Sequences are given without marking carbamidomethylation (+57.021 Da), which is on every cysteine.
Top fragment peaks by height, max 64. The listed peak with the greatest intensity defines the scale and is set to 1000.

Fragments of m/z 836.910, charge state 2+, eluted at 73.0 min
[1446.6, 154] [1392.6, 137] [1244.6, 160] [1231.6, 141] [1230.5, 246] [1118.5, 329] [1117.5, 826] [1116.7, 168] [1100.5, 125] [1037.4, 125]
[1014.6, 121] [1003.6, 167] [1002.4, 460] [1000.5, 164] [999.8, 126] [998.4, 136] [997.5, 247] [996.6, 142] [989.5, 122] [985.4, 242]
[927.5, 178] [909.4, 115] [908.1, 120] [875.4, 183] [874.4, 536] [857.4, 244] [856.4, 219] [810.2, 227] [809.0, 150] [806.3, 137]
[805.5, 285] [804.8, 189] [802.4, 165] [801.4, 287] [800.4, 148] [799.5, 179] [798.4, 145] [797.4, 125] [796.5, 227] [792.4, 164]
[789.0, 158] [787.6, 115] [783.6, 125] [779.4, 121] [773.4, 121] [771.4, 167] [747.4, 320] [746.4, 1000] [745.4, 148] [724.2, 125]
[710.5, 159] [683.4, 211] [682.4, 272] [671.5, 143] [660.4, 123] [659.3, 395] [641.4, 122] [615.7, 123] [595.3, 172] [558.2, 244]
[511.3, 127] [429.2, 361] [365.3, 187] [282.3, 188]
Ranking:
* LLSELDQQSTEM(ox)PR(+10)	0.99
Mods: oxidation on M12 and a heavy SILAC label on R14
Chemical formula: C62[13C]6H115N15[15N]4O27S
Share of listed intensity explained: 58%
Bond coverage: 10 of 13
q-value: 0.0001
Protein match: Double-stranded RNA-binding protein Staufen homolog 1 (STAU1, O95793)
Protein positions: 552-565
Taxon: Homo sapiens
Neutral mass: 1671.805 Da
Order taken from the database: S3-E4, P13-R14
What each peak is:
y2 282.3
y3 429.2
y4 558.2
y5 659.3
y5 isotope 660.4
y6 746.4
y6 isotope 747.4
a7 or y13-H2O^2+ 771.4
b7 799.5
y7-H2O 856.4
y7-NH3 857.4
y7 874.4
y7 isotope 875.4
b8-H2O 909.4
b8 927.5
y8-NH3 985.4
b9-H2O 996.6
b9-NH3 997.5
b9-NH3 isotope 998.4
y8 1002.4
y8 isotope 1003.6
b9 1014.6
y9 1117.5
y9 isotope 1118.5
y10 1230.5
y10 isotope 1231.6
b11 1244.6
y12 1446.6

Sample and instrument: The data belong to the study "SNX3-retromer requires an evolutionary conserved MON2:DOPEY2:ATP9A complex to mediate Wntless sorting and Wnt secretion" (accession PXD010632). Species of origin: Homo sapiens. Conditions of this sample: strain: RPE-1; material: cell lysate; extract: GFP nanotrap immunoprecipitation; silac channels: GFP (light), GFP-SNX3 (medium), GFP-SNX12 (heavy). Digested with trypsin. Setup: LTQ Orbitrap Velos, CID. MS2 resolution: low (0.5 m/z tolerance).